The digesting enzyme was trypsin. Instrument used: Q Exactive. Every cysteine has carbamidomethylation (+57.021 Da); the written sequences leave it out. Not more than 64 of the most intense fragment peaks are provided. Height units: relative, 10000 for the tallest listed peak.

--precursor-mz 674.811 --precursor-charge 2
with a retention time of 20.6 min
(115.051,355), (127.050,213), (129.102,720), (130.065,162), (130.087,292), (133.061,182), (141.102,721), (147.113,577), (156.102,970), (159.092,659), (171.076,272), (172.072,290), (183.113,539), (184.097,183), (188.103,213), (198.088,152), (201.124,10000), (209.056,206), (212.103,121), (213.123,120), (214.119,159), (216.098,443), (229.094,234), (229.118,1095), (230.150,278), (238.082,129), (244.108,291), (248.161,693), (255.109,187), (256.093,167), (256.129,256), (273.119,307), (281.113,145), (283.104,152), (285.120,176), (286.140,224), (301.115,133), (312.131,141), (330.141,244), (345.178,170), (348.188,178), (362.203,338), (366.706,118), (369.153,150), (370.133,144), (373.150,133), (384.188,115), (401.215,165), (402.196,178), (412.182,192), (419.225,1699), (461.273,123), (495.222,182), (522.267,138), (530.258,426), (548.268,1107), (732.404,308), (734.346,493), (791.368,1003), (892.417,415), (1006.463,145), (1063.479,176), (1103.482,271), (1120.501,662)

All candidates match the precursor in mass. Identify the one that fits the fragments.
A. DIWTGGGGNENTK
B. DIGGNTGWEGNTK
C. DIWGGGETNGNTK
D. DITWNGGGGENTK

Option: B; peptide: DIGGNTGWEGNTK. Number of matched b and y ions: 5 for A, 13 for B, 6 for C and 6 for D.

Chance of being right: 0.99
Annotation:
int(GG)	115.051
y1-H2O	129.102
y1-NH3	130.087
y1	147.113
imm(W)	159.092
int(GN)	172.072
int(NT-CO)	188.103
int(NT-H2O)	198.088
a2	201.124
int(NT)	216.098
int(GGN)	229.094
b2	229.118
y2-H2O	230.150
int(GW)	244.108
y2	248.161
int(GNT-H2O)	255.109
int(GNT)	273.119
int(EGN-H2O)	283.104
b3	286.140
int(EGN)	301.115
int(GGNT)	330.141
y3-NH3	345.178
y3	362.203
int(GWE)	373.150
y4-H2O	401.215
y4-NH3	402.196
y4	419.225
y9-NH3^2	495.222
y5-H2O	530.258
y5	548.268
y6	734.346
y7	791.368
y8	892.417
y9	1006.463
y10	1063.479
y11-NH3	1103.482
y11	1120.501